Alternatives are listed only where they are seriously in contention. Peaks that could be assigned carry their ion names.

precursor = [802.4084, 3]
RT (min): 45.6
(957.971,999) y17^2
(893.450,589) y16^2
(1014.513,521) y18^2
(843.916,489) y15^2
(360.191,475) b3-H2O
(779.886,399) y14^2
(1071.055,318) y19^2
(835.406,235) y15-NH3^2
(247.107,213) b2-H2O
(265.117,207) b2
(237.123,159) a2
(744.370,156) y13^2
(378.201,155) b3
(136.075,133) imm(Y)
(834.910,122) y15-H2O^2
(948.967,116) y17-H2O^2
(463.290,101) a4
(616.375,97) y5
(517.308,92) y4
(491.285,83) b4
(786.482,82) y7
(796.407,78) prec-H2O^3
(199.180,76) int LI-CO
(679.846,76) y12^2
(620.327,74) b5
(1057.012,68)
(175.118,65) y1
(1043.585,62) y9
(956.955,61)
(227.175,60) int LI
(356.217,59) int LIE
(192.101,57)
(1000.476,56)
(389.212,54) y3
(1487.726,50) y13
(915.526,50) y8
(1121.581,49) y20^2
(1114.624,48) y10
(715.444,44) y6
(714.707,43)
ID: YTLIEVQAEDEAQEAVVKVDR (0.99)
Modifications: none; Theoretical neutral mass: 2404.2122 Da; Error: -3.7 ppm; Bonds covered: 18 of 20; Observed mass: 2404.203 Da; Stretches of unproven order: D10-E11, V19-D20

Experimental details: The peptide ions were fragmented by HCD. The sample consists of synthetic peptides.